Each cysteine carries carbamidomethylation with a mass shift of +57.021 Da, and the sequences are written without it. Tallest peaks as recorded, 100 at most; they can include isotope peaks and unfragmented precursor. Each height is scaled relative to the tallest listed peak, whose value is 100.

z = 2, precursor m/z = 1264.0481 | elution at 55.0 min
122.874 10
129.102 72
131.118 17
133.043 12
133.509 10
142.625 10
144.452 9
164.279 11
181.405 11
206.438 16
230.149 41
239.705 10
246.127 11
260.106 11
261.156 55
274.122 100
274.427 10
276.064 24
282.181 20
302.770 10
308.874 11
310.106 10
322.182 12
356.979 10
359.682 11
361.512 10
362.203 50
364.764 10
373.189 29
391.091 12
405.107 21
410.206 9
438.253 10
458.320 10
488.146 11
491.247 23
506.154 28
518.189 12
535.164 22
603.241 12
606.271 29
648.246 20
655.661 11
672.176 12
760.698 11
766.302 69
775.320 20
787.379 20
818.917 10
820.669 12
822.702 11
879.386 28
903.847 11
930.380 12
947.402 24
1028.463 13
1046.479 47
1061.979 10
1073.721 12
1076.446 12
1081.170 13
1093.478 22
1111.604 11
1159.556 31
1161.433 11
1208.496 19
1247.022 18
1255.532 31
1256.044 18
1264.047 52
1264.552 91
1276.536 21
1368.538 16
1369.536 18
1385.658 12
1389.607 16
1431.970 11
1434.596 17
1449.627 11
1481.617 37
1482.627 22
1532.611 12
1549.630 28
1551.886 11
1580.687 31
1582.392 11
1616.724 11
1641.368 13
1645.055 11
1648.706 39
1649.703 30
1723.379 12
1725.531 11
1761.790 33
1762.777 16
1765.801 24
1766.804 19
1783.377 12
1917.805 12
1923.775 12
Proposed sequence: ICVCDNGKVLCDDVICDETKN
Posterior probability: 0.99
Mass error: -1.7 ppm; From protein: Collagen alpha-1(I) chain (COL1A1, P02452); Residues: 60-80; Organism: Homo sapiens; Residues whose order the peaks leave open: I1-C2, C4-D5, G7-K8, K20-N21
Fragment ions:
Imm-C(cam)	133.043
TK internal	230.149
a2	246.127
CV internal	260.106
y2	261.156
b2	274.122
CD internal	276.064
y3	362.203
b3	373.189
CDD internal	391.091
CDE internal	405.107
y4	491.247
CDET internal	506.154
ICDE internal	518.189
CVCD internal	535.164
y5	606.271
b5	648.246
y6	766.302
b13 2+	775.320
y7	879.386
b8-NH3	930.380
b8	947.402
b9-H2O	1028.463
b9	1046.479
y9-NH3	1076.446
y9	1093.478
b10	1159.556
y10	1208.496
precursor-NH3 2+	1255.532
precursor-NH3 2+ 13C	1256.044
precursor 2+	1264.047
precursor 2+ 13C	1264.552
y11	1368.538
y11 13C	1369.536
y12	1481.617
y12 13C	1482.627
b13-NH3	1532.611
b13	1549.630
y13	1580.687
b14	1648.706
b14 13C	1649.703
b15	1761.790
y15	1765.801
y15 13C	1766.804

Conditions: Organism of origin: Homo sapiens. Conditions of this sample: clinical group: histologically normal; time: fetal; material: gut; extract: basic reversed-phase peptide fractionation; method: basic reversed-phase fractionation, LTQ Orbitrap Elite; fraction: 13. Precursors were fragmented using HCD.